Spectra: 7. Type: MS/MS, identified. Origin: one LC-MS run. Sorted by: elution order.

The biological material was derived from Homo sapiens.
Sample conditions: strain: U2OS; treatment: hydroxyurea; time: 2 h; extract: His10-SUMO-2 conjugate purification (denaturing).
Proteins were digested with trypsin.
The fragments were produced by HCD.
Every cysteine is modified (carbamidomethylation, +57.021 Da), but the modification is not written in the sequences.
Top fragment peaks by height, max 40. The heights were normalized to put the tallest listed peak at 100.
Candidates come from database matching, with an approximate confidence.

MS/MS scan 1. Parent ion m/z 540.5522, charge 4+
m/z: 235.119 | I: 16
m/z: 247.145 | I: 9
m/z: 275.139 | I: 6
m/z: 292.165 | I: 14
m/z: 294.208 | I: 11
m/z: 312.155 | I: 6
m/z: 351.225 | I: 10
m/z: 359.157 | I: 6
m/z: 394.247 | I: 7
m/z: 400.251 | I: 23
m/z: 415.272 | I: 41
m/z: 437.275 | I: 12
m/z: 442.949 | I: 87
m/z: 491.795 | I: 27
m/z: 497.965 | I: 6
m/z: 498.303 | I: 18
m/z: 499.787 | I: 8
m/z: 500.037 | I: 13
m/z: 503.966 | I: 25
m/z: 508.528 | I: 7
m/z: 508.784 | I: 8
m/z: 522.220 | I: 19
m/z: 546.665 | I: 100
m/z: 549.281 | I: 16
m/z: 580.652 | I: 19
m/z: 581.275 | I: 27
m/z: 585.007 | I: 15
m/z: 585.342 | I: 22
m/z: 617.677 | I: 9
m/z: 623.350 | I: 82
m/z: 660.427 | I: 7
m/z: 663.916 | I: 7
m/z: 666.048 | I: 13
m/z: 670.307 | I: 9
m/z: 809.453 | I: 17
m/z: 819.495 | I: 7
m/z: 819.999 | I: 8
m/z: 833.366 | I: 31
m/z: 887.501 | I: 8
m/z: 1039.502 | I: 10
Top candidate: YKDDPVDLRLDIERRKK
Confidence: high
Molecular formula: C94H159N29O29 | Theoretical neutral mass: 2158.1859 Da
Labelled peaks:
m/z: 235.119 | I: 16 [?]
m/z: 247.145 | I: 9 [?]
m/z: 275.139 | I: 6 [b2-NH3]
m/z: 292.165 | I: 14 [b2]
m/z: 294.208 | I: 11 [y4²⁺]
m/z: 312.155 | I: 6 [int. DPV]
m/z: 351.225 | I: 10 [?]
m/z: 359.157 | I: 6 [int. KDD]
m/z: 394.247 | I: 7 [?]
m/z: 400.251 | I: 23 [?]
m/z: 415.272 | I: 41 [y6²⁺]
m/z: 437.275 | I: 12 [?]
m/z: 442.949 | I: 87 [y10³⁺]
m/z: 491.795 | I: 27 [?]
m/z: 497.965 | I: 6 [?]
m/z: 498.303 | I: 18 [int. DLRL]
m/z: 499.787 | I: 8 [y16⁴⁺]
m/z: 500.037 | I: 13 [y16⁴⁺ iso1]
m/z: 503.966 | I: 25 [?]
m/z: 508.528 | I: 7 [?]
m/z: 508.784 | I: 8 [?]
m/z: 522.220 | I: 19 [b4]
m/z: 546.665 | I: 100 [y13³⁺]
m/z: 549.281 | I: 16 [?]
m/z: 580.652 | I: 19 [?]
m/z: 581.275 | I: 27 [?]
m/z: 585.007 | I: 15 [y14³⁺]
m/z: 585.342 | I: 22 [y14³⁺ iso1]
m/z: 617.677 | I: 9 [?]
m/z: 623.350 | I: 82 [y15³⁺]
m/z: 660.427 | I: 7 [?]
m/z: 663.916 | I: 7 [y10²⁺]
m/z: 666.048 | I: 13 [y16³⁺]
m/z: 670.307 | I: 9 [?]
m/z: 809.453 | I: 17 [?]
m/z: 819.495 | I: 7 [y13²⁺]
m/z: 819.999 | I: 8 [y13²⁺ iso1]
m/z: 833.366 | I: 31 [b7]
m/z: 887.501 | I: 8 [?]
m/z: 1039.502 | I: 10 [?]

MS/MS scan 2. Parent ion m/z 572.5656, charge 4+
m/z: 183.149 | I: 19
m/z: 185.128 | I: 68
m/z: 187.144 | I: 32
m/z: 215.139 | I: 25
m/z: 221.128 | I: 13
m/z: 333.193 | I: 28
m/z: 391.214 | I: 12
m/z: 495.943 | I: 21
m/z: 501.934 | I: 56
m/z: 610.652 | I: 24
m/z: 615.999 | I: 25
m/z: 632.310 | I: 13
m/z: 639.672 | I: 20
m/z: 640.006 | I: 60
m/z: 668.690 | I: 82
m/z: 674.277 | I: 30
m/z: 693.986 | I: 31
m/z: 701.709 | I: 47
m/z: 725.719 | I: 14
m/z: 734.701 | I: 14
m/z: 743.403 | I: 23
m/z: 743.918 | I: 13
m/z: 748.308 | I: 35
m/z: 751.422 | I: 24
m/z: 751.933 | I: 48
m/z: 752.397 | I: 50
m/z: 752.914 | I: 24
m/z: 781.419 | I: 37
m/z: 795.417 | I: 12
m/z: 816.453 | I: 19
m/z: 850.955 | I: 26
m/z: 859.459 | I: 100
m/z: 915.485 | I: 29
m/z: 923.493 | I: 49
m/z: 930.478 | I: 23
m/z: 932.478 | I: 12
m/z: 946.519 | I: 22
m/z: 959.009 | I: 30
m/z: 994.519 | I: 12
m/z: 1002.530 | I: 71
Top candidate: LAVSAQSEPARVQCRQVFLK
Confidence: high
Molecular formula: C99H167N31O29S | Theoretical neutral mass: 2286.2267 Da
Labelled peaks:
m/z: 183.149 | I: 19 [?]
m/z: 185.128 | I: 68 [b2]
m/z: 187.144 | I: 32 [?]
m/z: 215.139 | I: 25 [?]
m/z: 221.128 | I: 13 [?]
m/z: 333.193 | I: 28 [?]
m/z: 391.214 | I: 12 [?]
m/z: 495.943 | I: 21 [?]
m/z: 501.934 | I: 56 [?]
m/z: 610.652 | I: 24 [?]
m/z: 615.999 | I: 25 [y15³⁺]
m/z: 632.310 | I: 13 [?]
m/z: 639.672 | I: 20 [y16³⁺]
m/z: 640.006 | I: 60 [?]
m/z: 668.690 | I: 82 [y17³⁺]
m/z: 674.277 | I: 30 [?]
m/z: 693.986 | I: 31 [?]
m/z: 701.709 | I: 47 [y18³⁺]
m/z: 725.719 | I: 14 [?]
m/z: 734.701 | I: 14 [?]
m/z: 743.403 | I: 23 [?]
m/z: 743.918 | I: 13 [?]
m/z: 748.308 | I: 35 [?]
m/z: 751.422 | I: 24 [y12²⁺]
m/z: 751.933 | I: 48 [?]
m/z: 752.397 | I: 50 [?]
m/z: 752.914 | I: 24 [?]
m/z: 781.419 | I: 37 [?]
m/z: 795.417 | I: 12 [?]
m/z: 816.453 | I: 19 [?]
m/z: 850.955 | I: 26 [y14-NH3²⁺]
m/z: 859.459 | I: 100 [y14²⁺]
m/z: 915.485 | I: 29 [?]
m/z: 923.493 | I: 49 [y15²⁺]
m/z: 930.478 | I: 23 [?]
m/z: 932.478 | I: 12 [b17-NH3²⁺]
m/z: 946.519 | I: 22 [?]
m/z: 959.009 | I: 30 [y16²⁺]
m/z: 994.519 | I: 12 [?]
m/z: 1002.530 | I: 71 [y17²⁺]

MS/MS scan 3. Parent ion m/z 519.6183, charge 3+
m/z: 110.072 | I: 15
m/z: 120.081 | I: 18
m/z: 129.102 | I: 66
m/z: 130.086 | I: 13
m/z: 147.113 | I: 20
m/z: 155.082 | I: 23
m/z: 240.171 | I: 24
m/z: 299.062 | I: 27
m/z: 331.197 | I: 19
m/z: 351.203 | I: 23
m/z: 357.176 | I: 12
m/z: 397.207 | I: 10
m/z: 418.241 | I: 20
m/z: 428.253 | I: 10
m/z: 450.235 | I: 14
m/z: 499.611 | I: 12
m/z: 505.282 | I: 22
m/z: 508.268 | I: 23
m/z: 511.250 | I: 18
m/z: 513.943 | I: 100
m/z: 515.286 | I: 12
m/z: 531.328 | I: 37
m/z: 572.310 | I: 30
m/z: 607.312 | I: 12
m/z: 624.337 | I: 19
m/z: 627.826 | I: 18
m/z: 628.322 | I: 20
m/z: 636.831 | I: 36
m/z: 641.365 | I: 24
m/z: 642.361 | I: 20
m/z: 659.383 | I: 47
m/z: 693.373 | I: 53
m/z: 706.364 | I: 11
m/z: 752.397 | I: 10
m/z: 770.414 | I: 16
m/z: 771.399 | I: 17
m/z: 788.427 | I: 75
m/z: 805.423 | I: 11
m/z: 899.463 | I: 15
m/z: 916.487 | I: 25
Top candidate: (+43.01)-KIENLQEQLRDK
Confidence: very high
Molecular formula: C65H113N21O23 | Theoretical neutral mass: 1555.8318 Da
Labelled peaks:
m/z: 110.072 | I: 15 [?]
m/z: 120.081 | I: 18 [?]
m/z: 129.102 | I: 66 [y1-H2O]
m/z: 130.086 | I: 13 [y1-NH3]
m/z: 147.113 | I: 20 [y1]
m/z: 155.082 | I: 23 [?]
m/z: 240.171 | I: 24 [?]
m/z: 299.062 | I: 27 [?]
m/z: 331.197 | I: 19 [?]
m/z: 351.203 | I: 23 [?]
m/z: 357.176 | I: 12 [int. IEN]
m/z: 397.207 | I: 10 [b3-NH3]
m/z: 418.241 | I: 20 [y3]
m/z: 428.253 | I: 10 [?]
m/z: 450.235 | I: 14 [y7-NH3²⁺]
m/z: 499.611 | I: 12 [?]
m/z: 505.282 | I: 22 [?]
m/z: 508.268 | I: 23 [?]
m/z: 511.250 | I: 18 [b4-NH3]
m/z: 513.943 | I: 100 [parent-NH3³⁺]
m/z: 515.286 | I: 12 [y8²⁺]
m/z: 531.328 | I: 37 [y4]
m/z: 572.310 | I: 30 [y9²⁺]
m/z: 607.312 | I: 12 [?]
m/z: 624.337 | I: 19 [b5-NH3]
m/z: 627.826 | I: 18 [y10-H2O²⁺]
m/z: 628.322 | I: 20 [y10-NH3²⁺]
m/z: 636.831 | I: 36 [y10²⁺]
m/z: 641.365 | I: 24 [b5]
m/z: 642.361 | I: 20 [y5-NH3]
m/z: 659.383 | I: 47 [y5]
m/z: 693.373 | I: 53 [y11²⁺]
m/z: 706.364 | I: 11 [?]
m/z: 752.397 | I: 10 [b6-NH3]
m/z: 770.414 | I: 16 [y6-H2O]
m/z: 771.399 | I: 17 [y6-NH3]
m/z: 788.427 | I: 75 [y6]
m/z: 805.423 | I: 11 [?]
m/z: 899.463 | I: 15 [y7-NH3]
m/z: 916.487 | I: 25 [y7]

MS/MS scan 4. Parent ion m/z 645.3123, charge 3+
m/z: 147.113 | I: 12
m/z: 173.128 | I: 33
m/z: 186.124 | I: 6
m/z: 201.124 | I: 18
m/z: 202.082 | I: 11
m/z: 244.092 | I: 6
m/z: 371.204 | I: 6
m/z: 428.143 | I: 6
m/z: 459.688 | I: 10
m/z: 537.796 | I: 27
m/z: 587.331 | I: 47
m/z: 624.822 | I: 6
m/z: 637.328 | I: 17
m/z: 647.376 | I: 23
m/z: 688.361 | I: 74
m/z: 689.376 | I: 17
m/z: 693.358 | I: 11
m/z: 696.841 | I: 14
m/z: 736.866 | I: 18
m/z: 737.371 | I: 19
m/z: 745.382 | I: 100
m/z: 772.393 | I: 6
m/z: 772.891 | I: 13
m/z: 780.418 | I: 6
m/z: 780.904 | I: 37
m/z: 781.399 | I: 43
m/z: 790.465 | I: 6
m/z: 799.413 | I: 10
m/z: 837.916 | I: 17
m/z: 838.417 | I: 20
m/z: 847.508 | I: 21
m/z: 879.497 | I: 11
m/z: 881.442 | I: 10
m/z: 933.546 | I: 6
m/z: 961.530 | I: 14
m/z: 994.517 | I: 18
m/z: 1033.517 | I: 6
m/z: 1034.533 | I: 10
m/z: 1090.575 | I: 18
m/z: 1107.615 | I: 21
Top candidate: GDSNANSDVCAAALRGLSR
Confidence: high
Molecular formula: C75H128N28O30S | Theoretical neutral mass: 1932.9072 Da
Labelled peaks:
m/z: 147.113 | I: 12 [?]
m/z: 173.128 | I: 33 [int. LS-CO]
m/z: 186.124 | I: 6 [?]
m/z: 201.124 | I: 18 [int. LS]
m/z: 202.082 | I: 11 [int. SN]
m/z: 244.092 | I: 6 [?]
m/z: 371.204 | I: 6 [?]
m/z: 428.143 | I: 6 [b5-NH3]
m/z: 459.688 | I: 10 [?]
m/z: 537.796 | I: 27 [y10²⁺]
m/z: 587.331 | I: 47 [y11²⁺]
m/z: 624.822 | I: 6 [?]
m/z: 637.328 | I: 17 [?]
m/z: 647.376 | I: 23 [?]
m/z: 688.361 | I: 74 [y13²⁺]
m/z: 689.376 | I: 17 [?]
m/z: 693.358 | I: 11 [?]
m/z: 696.841 | I: 14 [?]
m/z: 736.866 | I: 18 [y14-NH3²⁺]
m/z: 737.371 | I: 19 [y14-NH3²⁺ iso1]
m/z: 745.382 | I: 100 [y14²⁺]
m/z: 772.393 | I: 6 [y15-NH3²⁺]
m/z: 772.891 | I: 13 [?]
m/z: 780.418 | I: 6 [?]
m/z: 780.904 | I: 37 [y15²⁺]
m/z: 781.399 | I: 43 [y15²⁺ iso1]
m/z: 790.465 | I: 6 [?]
m/z: 799.413 | I: 10 [?]
m/z: 837.916 | I: 17 [y16²⁺]
m/z: 838.417 | I: 20 [y16²⁺ iso1]
m/z: 847.508 | I: 21 [?]
m/z: 879.497 | I: 11 [?]
m/z: 881.442 | I: 10 [y17²⁺]
m/z: 933.546 | I: 6 [?]
m/z: 961.530 | I: 14 [?]
m/z: 994.517 | I: 18 [?]
m/z: 1033.517 | I: 6 [?]
m/z: 1034.533 | I: 10 [?]
m/z: 1090.575 | I: 18 [?]
m/z: 1107.615 | I: 21 [?]

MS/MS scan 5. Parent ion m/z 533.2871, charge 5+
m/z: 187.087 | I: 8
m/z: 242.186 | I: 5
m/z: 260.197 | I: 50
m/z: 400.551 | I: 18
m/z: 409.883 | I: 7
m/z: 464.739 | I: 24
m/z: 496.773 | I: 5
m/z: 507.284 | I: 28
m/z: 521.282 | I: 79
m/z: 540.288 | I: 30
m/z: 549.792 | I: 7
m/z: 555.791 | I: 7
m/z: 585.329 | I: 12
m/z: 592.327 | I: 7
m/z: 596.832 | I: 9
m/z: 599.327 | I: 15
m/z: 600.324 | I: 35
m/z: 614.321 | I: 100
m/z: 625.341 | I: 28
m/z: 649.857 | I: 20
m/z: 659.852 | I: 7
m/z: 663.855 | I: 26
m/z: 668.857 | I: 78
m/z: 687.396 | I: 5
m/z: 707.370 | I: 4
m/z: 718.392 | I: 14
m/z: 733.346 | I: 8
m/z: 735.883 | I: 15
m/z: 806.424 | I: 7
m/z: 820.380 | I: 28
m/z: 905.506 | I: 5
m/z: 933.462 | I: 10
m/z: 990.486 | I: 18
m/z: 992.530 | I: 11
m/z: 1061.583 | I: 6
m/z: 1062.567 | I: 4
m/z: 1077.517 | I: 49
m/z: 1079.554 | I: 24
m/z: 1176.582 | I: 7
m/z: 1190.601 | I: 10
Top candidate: GRVGSGSGRNLWVSGLSSTTRATDLK
Confidence: high
Molecular formula: C111H188N38O38 | Theoretical neutral mass: 2661.3947 Da
Labelled peaks:
m/z: 187.087 | I: 8 [?]
m/z: 242.186 | I: 5 [y2-H2O]
m/z: 260.197 | I: 50 [y2]
m/z: 400.551 | I: 18 [?]
m/z: 409.883 | I: 7 [b12³⁺]
m/z: 464.739 | I: 24 [b10²⁺]
m/z: 496.773 | I: 5 [y9²⁺]
m/z: 507.284 | I: 28 [?]
m/z: 521.282 | I: 79 [b11²⁺]
m/z: 540.288 | I: 30 [y10²⁺]
m/z: 549.792 | I: 7 [?]
m/z: 555.791 | I: 7 [?]
m/z: 585.329 | I: 12 [?]
m/z: 592.327 | I: 7 [?]
m/z: 596.832 | I: 9 [y11²⁺]
m/z: 599.327 | I: 15 [?]
m/z: 600.324 | I: 35 [?]
m/z: 614.321 | I: 100 [b12²⁺]
m/z: 625.341 | I: 28 [y12²⁺]
m/z: 649.857 | I: 20 [?]
m/z: 659.852 | I: 7 [y13-H2O²⁺]
m/z: 663.855 | I: 26 [b13²⁺]
m/z: 668.857 | I: 78 [y13²⁺]
m/z: 687.396 | I: 5 [?]
m/z: 707.370 | I: 4 [b14²⁺]
m/z: 718.392 | I: 14 [y14²⁺]
m/z: 733.346 | I: 8 [?]
m/z: 735.883 | I: 15 [b15²⁺]
m/z: 806.424 | I: 7 [?]
m/z: 820.380 | I: 28 [?]
m/z: 905.506 | I: 5 [y8]
m/z: 933.462 | I: 10 [?]
m/z: 990.486 | I: 18 [?]
m/z: 992.530 | I: 11 [y9]
m/z: 1061.583 | I: 6 [?]
m/z: 1062.567 | I: 4 [?]
m/z: 1077.517 | I: 49 [?]
m/z: 1079.554 | I: 24 [?]
m/z: 1176.582 | I: 7 [?]
m/z: 1190.601 | I: 10 [?]

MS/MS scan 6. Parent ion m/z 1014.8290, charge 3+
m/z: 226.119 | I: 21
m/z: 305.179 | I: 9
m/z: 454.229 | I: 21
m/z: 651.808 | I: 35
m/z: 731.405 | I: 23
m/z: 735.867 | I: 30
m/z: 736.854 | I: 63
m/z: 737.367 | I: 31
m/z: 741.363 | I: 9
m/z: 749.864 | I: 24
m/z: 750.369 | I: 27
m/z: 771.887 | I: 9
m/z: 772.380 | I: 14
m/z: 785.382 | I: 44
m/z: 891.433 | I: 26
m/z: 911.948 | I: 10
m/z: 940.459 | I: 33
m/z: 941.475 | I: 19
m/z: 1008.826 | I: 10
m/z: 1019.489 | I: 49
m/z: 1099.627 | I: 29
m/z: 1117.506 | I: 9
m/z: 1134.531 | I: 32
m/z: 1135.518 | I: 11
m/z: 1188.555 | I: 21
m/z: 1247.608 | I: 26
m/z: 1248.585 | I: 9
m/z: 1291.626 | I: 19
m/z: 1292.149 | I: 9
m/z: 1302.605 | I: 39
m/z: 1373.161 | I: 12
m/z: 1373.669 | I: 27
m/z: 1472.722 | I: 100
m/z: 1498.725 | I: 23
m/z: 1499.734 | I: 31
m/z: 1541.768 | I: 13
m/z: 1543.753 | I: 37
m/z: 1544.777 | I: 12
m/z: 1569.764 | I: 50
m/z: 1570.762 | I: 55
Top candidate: APQYGNCLNRQPVAPGALDGACGAGIQASK with an M+1 precursor
Confidence: high
Molecular formula: C127H205N41O42S2 | Theoretical neutral mass: 3040.4607 Da
Labelled peaks:
m/z: 226.119 | I: 21 [int. PQ]
m/z: 305.179 | I: 9 [y3]
m/z: 454.229 | I: 21 [int. PGALD]
m/z: 651.808 | I: 35 [b11²⁺]
m/z: 731.405 | I: 23 [y8]
m/z: 735.867 | I: 30 [?]
m/z: 736.854 | I: 63 [y16²⁺]
m/z: 737.367 | I: 31 [?]
m/z: 741.363 | I: 9 [b13-NH3²⁺]
m/z: 749.864 | I: 24 [b13²⁺]
m/z: 750.369 | I: 27 [b13²⁺ iso1]
m/z: 771.887 | I: 9 [?]
m/z: 772.380 | I: 14 [y17²⁺]
m/z: 785.382 | I: 44 [b14²⁺]
m/z: 891.433 | I: 26 [y9]
m/z: 911.948 | I: 10 [?]
m/z: 940.459 | I: 33 [?]
m/z: 941.475 | I: 19 [?]
m/z: 1008.826 | I: 10 [parent-NH3³⁺]
m/z: 1019.489 | I: 49 [y11]
m/z: 1099.627 | I: 29 [?]
m/z: 1117.506 | I: 9 [y12-NH3]
m/z: 1134.531 | I: 32 [y12]
m/z: 1135.518 | I: 11 [?]
m/z: 1188.555 | I: 21 [?]
m/z: 1247.608 | I: 26 [y13]
m/z: 1248.585 | I: 9 [b25²⁺]
m/z: 1291.626 | I: 19 [y26²⁺]
m/z: 1292.149 | I: 9 [?]
m/z: 1302.605 | I: 39 [b11]
m/z: 1373.161 | I: 12 [y27²⁺]
m/z: 1373.669 | I: 27 [y27²⁺ iso1]
m/z: 1472.722 | I: 100 [y16]
m/z: 1498.725 | I: 23 [b13]
m/z: 1499.734 | I: 31 [b13 iso1]
m/z: 1541.768 | I: 13 [a14]
m/z: 1543.753 | I: 37 [y17]
m/z: 1544.777 | I: 12 [?]
m/z: 1569.764 | I: 50 [b14]
m/z: 1570.762 | I: 55 [b14 iso1]

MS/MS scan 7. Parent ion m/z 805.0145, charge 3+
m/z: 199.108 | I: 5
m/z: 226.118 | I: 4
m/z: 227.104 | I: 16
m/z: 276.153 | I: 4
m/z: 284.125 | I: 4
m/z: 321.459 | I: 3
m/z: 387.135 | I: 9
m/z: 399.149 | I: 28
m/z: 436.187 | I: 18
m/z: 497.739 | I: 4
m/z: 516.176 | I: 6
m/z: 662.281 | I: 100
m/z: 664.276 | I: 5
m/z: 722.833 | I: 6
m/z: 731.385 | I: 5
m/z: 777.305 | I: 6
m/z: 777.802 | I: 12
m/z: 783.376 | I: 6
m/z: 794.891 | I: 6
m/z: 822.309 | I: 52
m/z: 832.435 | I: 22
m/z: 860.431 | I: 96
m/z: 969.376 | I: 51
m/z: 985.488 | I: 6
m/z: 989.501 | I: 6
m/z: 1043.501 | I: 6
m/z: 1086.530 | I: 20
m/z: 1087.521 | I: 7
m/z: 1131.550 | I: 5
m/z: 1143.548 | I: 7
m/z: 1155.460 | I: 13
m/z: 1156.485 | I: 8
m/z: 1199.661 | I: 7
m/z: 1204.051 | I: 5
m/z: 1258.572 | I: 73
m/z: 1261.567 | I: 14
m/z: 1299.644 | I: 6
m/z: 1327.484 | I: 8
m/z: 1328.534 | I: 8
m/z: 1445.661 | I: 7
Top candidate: CLRLTSEPEGDWFCPECEK
Confidence: very high
Molecular formula: C102H153N27O35S3 | Theoretical neutral mass: 2412.0185 Da
Labelled peaks:
m/z: 199.108 | I: 5 [int. EP-CO]
m/z: 226.118 | I: 4 [?]
m/z: 227.104 | I: 16 [int. EP]
m/z: 276.153 | I: 4 [y2]
m/z: 284.125 | I: 4 [int. PEG]
m/z: 321.459 | I: 3 [?]
m/z: 387.135 | I: 9 [int. CPE]
m/z: 399.149 | I: 28 [int. PEGD]
m/z: 436.187 | I: 18 [y3]
m/z: 497.739 | I: 4 [?]
m/z: 516.176 | I: 6 [int. PECE]
m/z: 662.281 | I: 100 [y5]
m/z: 664.276 | I: 5 [?]
m/z: 722.833 | I: 6 [b12²⁺]
m/z: 731.385 | I: 5 [b6]
m/z: 777.305 | I: 6 [y12²⁺]
m/z: 777.802 | I: 12 [?]
m/z: 783.376 | I: 6 [?]
m/z: 794.891 | I: 6 [?]
m/z: 822.309 | I: 52 [y6]
m/z: 832.435 | I: 22 [a7]
m/z: 860.431 | I: 96 [b7]
m/z: 969.376 | I: 51 [y7]
m/z: 985.488 | I: 6 [?]
m/z: 989.501 | I: 6 [?]
m/z: 1043.501 | I: 6 [?]
m/z: 1086.530 | I: 20 [b9]
m/z: 1087.521 | I: 7 [?]
m/z: 1131.550 | I: 5 [?]
m/z: 1143.548 | I: 7 [b10]
m/z: 1155.460 | I: 13 [y8]
m/z: 1156.485 | I: 8 [?]
m/z: 1199.661 | I: 7 [?]
m/z: 1204.051 | I: 5 [?]
m/z: 1258.572 | I: 73 [b11]
m/z: 1261.567 | I: 14 [?]
m/z: 1299.644 | I: 6 [?]
m/z: 1327.484 | I: 8 [?]
m/z: 1328.534 | I: 8 [?]
m/z: 1445.661 | I: 7 [?]